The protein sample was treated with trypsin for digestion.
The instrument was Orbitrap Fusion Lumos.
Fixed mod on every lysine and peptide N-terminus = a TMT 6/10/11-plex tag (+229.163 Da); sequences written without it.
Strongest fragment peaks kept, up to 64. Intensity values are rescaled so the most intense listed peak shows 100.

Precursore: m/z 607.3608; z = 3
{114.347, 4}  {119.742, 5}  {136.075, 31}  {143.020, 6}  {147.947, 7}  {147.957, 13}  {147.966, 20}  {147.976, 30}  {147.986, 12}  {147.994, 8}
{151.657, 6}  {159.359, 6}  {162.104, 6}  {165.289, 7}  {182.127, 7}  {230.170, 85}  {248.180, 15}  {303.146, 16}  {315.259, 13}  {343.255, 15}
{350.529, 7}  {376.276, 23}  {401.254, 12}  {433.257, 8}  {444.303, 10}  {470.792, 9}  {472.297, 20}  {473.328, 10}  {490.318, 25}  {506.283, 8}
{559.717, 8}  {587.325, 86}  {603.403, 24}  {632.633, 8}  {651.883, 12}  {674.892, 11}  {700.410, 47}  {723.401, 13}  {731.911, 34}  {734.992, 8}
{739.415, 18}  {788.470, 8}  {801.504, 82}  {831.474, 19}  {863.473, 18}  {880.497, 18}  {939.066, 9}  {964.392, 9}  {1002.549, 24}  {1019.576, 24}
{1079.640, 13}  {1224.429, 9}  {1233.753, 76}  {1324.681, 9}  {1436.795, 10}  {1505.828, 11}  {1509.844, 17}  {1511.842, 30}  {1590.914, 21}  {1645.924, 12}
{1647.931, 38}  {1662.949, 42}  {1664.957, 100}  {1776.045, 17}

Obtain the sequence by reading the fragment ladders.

The neutral mass calculated from the precursor m/z 607.3608 and charge 3+ is 1819.061 Da.

From the C-terminus, the y series, with water plus one proton (19.018) as its origin:
y1 376.276: +357.258 = K(+229.16)
y2 490.318: +114.042 = N
y3 603.403: +113.085 = L/I
y5 801.504: +198.101 = perhaps P + T (order unknown)
y? 1233.753: +432.249 = an unassigned stretch
The gap from the last y ion to the whole peptide (MH+) is 586.31, which corresponds to an unassigned stretch

b ions in order from the N-terminus, measured from a proton (1.007):
b1 343.255: +342.248 = L/I with the terminal +229.16
b2 472.297: +129.042 = E
b3 587.325: +115.028 = D
b4 700.410: +113.085 = L/I
b5 863.473: +163.063 = Y
b6 1019.576: +156.103 = R

Putting the steps together: LEDLYR[198.101 Da]LNK. This is not a full sequence. L is written for L/I.

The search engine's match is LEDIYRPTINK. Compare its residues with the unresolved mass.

PT weighs 198.100, for the gap of 198.101.
Peptide mass: 1819.061 Da (calculated).

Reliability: confident, 99%
Peak annotations: b_3 587.33, whole tag 230.17, y_5 801.50, y_8 1233.75, b_4 700.41, imm. Y 136.08, y_2 490.32, b_6 1019.58, y_3 603.40, b_6-NH3 1002.55, y_1 376.28, b_2 472.30, y_10²⁺ 739.42, b_5 863.47, b_1 343.26, a_1 315.26, y_5²⁺ 401.25, y_9²⁺ 674.89, a_2 444.30, y_6-NH3²⁺ 470.79, int. IYR 433.26